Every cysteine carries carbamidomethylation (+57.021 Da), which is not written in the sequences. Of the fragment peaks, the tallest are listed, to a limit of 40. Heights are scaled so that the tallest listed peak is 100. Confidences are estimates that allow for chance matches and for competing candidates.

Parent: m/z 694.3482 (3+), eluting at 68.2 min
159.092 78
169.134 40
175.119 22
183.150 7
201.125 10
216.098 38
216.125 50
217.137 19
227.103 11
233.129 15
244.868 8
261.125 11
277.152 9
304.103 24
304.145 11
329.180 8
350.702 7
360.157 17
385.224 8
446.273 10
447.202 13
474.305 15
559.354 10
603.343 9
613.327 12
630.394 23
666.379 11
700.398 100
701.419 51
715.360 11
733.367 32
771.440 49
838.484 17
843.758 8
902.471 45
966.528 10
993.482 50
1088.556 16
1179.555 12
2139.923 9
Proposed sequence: RSTMVGTPYWMAPEVVTR
How sure: 0.90
Runners-up: -
Mods: none | Monoisotopic mass: 2080.0234 Da | Precursor mass error: -0.3 ppm | Matched intensity: 56% | Cleavages seen: 8 of 17 | Neutral mass: 2080.023 Da
Peak labels: {"700.398": "y6", "159.092": "imm. W", "993.482": "b9", "771.440": "y7", "902.471": "y8", "733.367": "b7", "175.119": "y1", "1088.556": "y9", "233.129": "int PY-CO", "474.305": "y4", "447.202": "int PYW", "1179.555": "b10", "227.103": "int PE", "715.360": "b7-H2O", "261.125": "int PY", "201.125": "int VT", "603.343": "y5", "350.702": "y6²⁺"}

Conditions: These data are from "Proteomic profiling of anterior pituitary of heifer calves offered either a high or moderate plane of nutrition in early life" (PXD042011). Derived from Bos taurus. The study asks how an enhanced plane of nutrition in early life affects the anterior pituitary proteome of heifer calves. Calves were fed a high or moderate plane of nutrition from 3 to 21 weeks of age. Anterior pituitary tissue was then harvested for label-free proteomics. The sample: material: anterior pituitary; treatment: high plane of nutrition; time: 21 weeks of age. The digest was prepared with trypsin. The instrument was Q Exactive HF, and the fragmentation method was HCD.